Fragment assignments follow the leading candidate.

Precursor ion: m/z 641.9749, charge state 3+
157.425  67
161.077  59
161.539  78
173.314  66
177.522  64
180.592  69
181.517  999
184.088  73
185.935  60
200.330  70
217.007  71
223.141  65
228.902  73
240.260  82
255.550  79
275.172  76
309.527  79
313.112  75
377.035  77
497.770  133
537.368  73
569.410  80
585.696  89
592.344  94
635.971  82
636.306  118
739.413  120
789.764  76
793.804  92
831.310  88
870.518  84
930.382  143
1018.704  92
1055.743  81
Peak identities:
| m/z | ion |
|---|---|
| 275.17 | y2+ |
| 497.77 | y9++ |
| 592.34 | y5+ |
| 635.97 | prec-H2O+++ |
| 636.31 | prec-NH3+++ |
| 739.41 | y6+ |
| 930.38 | b8+ |
Top candidate: LM(+15.99)THDVC(+57.02)GPGTFGIFQK
Match confidence: 90%
Elemental formula: C85H130N22O25S2
Precursor error: +0.5 ppm
Explained intensity: 21%
Bonds covered: 4 of 16
From protein: Aconitase/3-isopropylmalate dehydratase large subunit alpha/beta/alpha domain-containing protein (CHLRE_01g004500v5, A8JG03)
Position in protein: 75-91
Protein's organism: Chlamydomonas reinhardtii

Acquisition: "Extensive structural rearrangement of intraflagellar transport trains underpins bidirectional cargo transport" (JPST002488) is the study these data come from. Organism(s): Chlamydomonas reinhardtii. Proteolysis: trypsin. Spectrometer: Orbitrap Eclipse.